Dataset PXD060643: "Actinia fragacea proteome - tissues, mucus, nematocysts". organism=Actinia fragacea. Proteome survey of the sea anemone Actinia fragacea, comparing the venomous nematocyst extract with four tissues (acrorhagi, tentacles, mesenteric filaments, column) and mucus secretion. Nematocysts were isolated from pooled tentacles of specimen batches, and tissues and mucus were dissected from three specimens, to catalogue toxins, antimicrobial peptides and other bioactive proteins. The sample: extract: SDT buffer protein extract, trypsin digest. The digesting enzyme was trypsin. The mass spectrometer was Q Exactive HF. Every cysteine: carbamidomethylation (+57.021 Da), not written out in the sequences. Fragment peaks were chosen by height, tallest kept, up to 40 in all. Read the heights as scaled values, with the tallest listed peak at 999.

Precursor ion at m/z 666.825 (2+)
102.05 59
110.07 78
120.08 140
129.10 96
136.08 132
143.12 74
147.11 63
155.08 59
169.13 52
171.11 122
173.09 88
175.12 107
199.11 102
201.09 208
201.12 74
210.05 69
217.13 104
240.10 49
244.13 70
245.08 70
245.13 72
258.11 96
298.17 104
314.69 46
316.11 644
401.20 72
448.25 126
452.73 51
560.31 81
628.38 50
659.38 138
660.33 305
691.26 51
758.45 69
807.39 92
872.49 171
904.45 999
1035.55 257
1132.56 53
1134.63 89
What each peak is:
* 102.05 = immonium E
* 120.08 = immonium F
* 173.09 = a2
* 175.12 = y1
* 201.09 = b2
* 217.13 = internal PF-CO
* 245.08 = internal ED
* 245.13 = internal PF
* 316.11 = b3
* 448.25 = y4
* 452.73 = y8²⁺
* 660.33 = y6
* 807.39 = y7
* 904.45 = y8
* 1132.56 = y10
Call: AEDLPFPDSSVR, near certain
PTMs: none; Formula: C58H89N15O21; Monoisotopic mass: 1331.6357 Da; Explained intensity: 58%